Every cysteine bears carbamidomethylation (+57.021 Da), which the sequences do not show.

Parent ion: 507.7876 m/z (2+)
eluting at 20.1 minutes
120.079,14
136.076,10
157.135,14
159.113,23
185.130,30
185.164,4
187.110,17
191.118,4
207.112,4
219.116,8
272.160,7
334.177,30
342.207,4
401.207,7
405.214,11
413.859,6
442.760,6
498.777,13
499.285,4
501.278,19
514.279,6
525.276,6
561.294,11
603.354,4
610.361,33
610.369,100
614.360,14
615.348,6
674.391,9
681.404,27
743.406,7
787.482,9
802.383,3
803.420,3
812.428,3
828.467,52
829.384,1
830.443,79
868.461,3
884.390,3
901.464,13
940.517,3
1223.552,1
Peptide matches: {"LASELPAWK": 0.90}
Mods: none; Theoretical neutral mass: 1013.5546 Da; Bond coverage: 6 of 8; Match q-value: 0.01
Peaks accounted for: {"157.14": "a2", "185.13": "b2", "272.16": "b3", "401.21": "b4", "498.78": "p-H2O++", "501.28": "y4", "514.28": "b5", "614.36": "y5", "743.41": "y6", "812.43": "y7-H2O", "830.44": "y7", "868.46": "b8", "901.46": "y8"}

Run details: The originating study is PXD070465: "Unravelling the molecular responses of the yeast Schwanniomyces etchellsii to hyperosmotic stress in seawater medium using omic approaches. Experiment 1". Sample conditions: organism: Schwanniomyces etchellsii; strain: CECT 11406; material: yeast cells. The digest was prepared with trypsin. Which instrument? TripleTOF 6600+.